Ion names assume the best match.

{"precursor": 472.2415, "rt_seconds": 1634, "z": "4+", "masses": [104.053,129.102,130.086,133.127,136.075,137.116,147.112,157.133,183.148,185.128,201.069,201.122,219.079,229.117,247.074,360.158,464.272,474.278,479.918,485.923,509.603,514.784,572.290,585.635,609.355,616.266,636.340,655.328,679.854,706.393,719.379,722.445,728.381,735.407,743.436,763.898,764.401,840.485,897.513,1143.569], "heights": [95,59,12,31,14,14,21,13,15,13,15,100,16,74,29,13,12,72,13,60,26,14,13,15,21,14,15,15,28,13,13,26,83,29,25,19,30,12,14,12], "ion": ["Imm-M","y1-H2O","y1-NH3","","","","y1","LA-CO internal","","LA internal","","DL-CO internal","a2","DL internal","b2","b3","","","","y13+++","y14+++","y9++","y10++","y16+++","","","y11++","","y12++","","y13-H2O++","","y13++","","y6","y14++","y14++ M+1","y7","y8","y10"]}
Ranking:
1. MDLAPSKDMGPPKENKK	very high
PTMs: none; Formula: C80H136N22O26S2; Calculated mass: 1884.9438 Da; Bonds covered: 12 of 16; Source protein: Microtubule-associated protein 4 (MAP4, P27816); Protein's organism: Homo sapiens

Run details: Sample from Homo sapiens. Digestion: trypsin. Fragmented by HCD.